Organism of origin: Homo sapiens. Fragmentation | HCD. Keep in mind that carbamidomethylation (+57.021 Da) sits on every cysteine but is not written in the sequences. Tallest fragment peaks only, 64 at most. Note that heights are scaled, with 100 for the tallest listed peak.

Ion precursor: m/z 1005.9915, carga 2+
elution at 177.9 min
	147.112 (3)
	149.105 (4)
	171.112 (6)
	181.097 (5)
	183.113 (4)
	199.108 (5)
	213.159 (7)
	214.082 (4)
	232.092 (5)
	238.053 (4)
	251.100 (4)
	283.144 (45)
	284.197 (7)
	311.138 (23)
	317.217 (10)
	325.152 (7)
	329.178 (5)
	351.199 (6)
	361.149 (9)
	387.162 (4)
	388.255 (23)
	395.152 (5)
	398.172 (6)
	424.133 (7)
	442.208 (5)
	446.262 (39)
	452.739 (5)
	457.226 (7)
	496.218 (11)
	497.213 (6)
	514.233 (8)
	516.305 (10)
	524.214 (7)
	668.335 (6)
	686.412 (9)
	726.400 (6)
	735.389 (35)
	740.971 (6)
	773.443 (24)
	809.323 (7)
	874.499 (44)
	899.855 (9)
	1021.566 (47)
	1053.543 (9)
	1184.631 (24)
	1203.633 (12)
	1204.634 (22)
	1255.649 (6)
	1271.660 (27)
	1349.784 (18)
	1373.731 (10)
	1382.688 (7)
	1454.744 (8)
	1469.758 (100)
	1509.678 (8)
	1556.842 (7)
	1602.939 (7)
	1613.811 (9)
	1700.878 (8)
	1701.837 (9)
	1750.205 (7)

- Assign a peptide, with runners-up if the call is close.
  FYSGSPTSYFTSGLQAGLK
Conf.: confident, 99%
Runners-up: n/a

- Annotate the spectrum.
  147.112 -> y1 | 171.112 -> GL internal | 181.097 -> PT-18 internal | 199.108 -> PT internal | 214.082 -> SGS-18 internal | 232.092 -> SGS internal | 251.100 -> YS internal | 283.144 -> a2 | 311.138 -> b2 | 317.217 -> y3 | 388.255 -> y4 | 395.152 -> YSGS internal | 398.172 -> b3 | 516.305 -> y5 | 524.214 -> b5-18 | 686.412 -> y7 | 735.389 -> y14(2+) | 773.443 -> y8 | 874.499 -> y9 | 1021.566 -> y10 | 1184.631 -> y11 | 1271.660 -> y12 | 1469.758 -> y14 | 1613.811 -> y16

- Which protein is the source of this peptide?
  Ribonucleoprotein PTB-binding 1 (RAVER1, Q8IY67), residues 483 to 501.

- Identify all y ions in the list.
  y1, y3, y4, y5, y7, y8, y9, y10, y11, y12, y14 and y16.